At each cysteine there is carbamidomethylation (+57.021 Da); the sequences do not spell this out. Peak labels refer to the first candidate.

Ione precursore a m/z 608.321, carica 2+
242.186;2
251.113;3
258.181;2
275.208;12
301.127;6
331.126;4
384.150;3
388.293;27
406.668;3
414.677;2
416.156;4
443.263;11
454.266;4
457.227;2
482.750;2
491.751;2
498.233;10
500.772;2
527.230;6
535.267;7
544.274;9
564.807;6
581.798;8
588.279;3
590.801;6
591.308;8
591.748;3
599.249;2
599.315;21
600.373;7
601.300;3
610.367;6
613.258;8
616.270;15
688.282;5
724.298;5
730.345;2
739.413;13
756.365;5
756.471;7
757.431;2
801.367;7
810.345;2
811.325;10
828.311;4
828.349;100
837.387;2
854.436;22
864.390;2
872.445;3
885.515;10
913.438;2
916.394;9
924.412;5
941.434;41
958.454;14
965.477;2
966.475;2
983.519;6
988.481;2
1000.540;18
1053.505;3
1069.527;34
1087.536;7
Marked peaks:
275.21 y2
388.29 y3
600.37 y5
756.47 y6
885.52 y7
443.26 y7 2+
1000.54 y8
500.77 y8 2+
564.81 y9 2+
331.13 b3
616.27 b5
828.35 b7
414.68 b7 2+
941.43 b8
1069.53 b9
535.27 b9 2+
258.18 y2-NH3
983.52 y8-NH3
599.25 b5-NH3
810.35 b7-H2O
811.33 b7-NH3
924.41 b8-NH3
913.44 a8
599.32 precursor-H2O 2+
242.19 internal IK
454.27 internal PDIK
498.23 internal DERP
Best match: SQDERPDIKK
ID confidence: 0.99
Modifications: none; Theoretical neutral mass: 1214.6255 Da; Matched intensity: 65%; Bonds covered: 8 of 9; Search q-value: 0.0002; Peptide ends: one end was not made by the enzyme; Order not fixed by the main ion series: P6-D7

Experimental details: Taxon: Adineta vaga. The sample: material: whole animal soluble protein extract. The digesting enzyme was trypsin. Spectrometer: timsTOF Pro.